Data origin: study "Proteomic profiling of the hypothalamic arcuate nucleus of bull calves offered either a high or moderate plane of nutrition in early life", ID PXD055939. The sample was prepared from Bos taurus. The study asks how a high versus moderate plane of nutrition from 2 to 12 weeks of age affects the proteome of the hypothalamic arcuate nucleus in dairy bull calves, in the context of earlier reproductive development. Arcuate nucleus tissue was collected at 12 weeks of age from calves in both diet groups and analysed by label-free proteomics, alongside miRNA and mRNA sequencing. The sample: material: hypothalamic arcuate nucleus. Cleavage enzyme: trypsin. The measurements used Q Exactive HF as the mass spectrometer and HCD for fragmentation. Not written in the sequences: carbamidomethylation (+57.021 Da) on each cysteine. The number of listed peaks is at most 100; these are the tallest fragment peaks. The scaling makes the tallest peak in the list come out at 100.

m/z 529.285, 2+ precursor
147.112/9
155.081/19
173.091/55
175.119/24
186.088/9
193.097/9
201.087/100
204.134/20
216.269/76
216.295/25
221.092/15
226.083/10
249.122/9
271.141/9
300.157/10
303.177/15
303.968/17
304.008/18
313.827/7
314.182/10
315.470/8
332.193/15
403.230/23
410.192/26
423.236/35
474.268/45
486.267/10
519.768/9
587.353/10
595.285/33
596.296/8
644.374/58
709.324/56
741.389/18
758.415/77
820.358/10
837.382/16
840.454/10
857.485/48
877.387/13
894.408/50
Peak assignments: 147.112 y1 +K, 204.134 y2 +G, 332.193 y3 +Q, 403.230 y4 +A, 474.268 y5 +A, 587.353 y6 +L, 644.374 y7 +G, 758.415 y8 +N, 857.485 y9 +V, 201.087 b2 +AE, 300.157 b3 +V, 314.182 y3-H2O, 741.389 y8-NH3, 840.454 y9-NH3, 173.091 a2, 186.088 int. QG, 271.141 int. VNG
Plausible peptides:
  AEVNGLAAQGK 0.99
Formula: C44H76N14O16 | Monoisotopic mass: 1056.5564 Da | Cleavages seen: 9 of 10 | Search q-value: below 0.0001 | Species: Bos taurus | Neutral mass: 1056.555 Da
Probably mixed in: YGQNGDFTR (2+, m/z 529.24): 175.119 y1, 221.092 b2, 423.236 y3, 595.285 y5, 709.324 y6, 837.382 y7, 894.408 y8